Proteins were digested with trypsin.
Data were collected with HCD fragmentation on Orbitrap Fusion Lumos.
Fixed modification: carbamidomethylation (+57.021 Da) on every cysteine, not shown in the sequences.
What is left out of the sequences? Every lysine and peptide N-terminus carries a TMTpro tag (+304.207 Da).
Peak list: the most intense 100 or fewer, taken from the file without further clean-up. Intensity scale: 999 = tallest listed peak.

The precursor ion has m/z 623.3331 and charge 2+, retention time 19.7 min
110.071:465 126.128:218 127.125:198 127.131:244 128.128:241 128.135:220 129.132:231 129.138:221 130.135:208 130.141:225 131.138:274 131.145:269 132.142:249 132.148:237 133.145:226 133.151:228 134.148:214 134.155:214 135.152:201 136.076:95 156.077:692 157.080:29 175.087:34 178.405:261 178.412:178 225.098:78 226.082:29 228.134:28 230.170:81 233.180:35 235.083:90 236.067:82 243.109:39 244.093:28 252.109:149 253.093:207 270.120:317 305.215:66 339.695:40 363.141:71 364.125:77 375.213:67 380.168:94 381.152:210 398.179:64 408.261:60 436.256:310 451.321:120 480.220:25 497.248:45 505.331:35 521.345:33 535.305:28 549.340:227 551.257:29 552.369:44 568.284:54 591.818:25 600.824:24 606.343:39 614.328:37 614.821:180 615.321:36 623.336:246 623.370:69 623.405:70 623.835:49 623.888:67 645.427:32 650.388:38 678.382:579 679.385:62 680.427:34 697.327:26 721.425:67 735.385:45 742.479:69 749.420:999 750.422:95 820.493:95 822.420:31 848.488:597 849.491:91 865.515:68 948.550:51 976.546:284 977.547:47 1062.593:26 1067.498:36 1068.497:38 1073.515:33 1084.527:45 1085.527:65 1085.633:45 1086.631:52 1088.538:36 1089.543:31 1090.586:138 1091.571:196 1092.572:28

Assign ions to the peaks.
156.077 is y1 | 270.120 is y2 | 398.179 is y3 | 497.248 is y4 | 568.284 is y5 | 697.327 is y6 | 436.256 is b1 | 549.340 is b2 | 678.382 is b3 | 749.420 is b4 | 848.488 is b5 | 976.546 is b6 | 1090.586 is b7 | 252.109 is y2-H2O | 253.093 is y2-NH3 | 380.168 is y3-H2O | 381.152 is y3-NH3 | 480.220 is y4-NH3 | 551.257 is y5-NH3 | 408.261 is a1 | 521.345 is a2 | 650.388 is a3 | 721.425 is a4 | 820.493 is a5 | 948.550 is a6 | 1062.593 is a7 | 614.328 is p-H2O^2 | 614.821 is p-NH3^2 | 623.336 is p^2 | 228.134 is internal VQ | 243.109 is internal QN | 110.071 is Imm-H | 305.215 is tag ion | 126.128 is reporter ion | 127.125 is reporter ion | 127.131 is reporter ion | 128.128 is reporter ion | 128.135 is reporter ion | 129.132 is reporter ion | 129.138 is reporter ion | 130.135 is reporter ion | 130.141 is reporter ion | 131.138 is reporter ion | 131.145 is reporter ion | 132.142 is reporter ion | 132.148 is reporter ion | 133.145 is reporter ion | 133.151 is reporter ion | 134.148 is reporter ion | 134.155 is reporter ion | 135.152 is reporter ion | 157.080 is y1+i | 615.321 is p-NH3^2+i | 623.835 is p^2+i | 679.385 is b3+i | 750.422 is b4+i | 849.491 is b5+i | 977.547 is b6+i

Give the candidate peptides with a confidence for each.
MIEAVQNH, probability 99%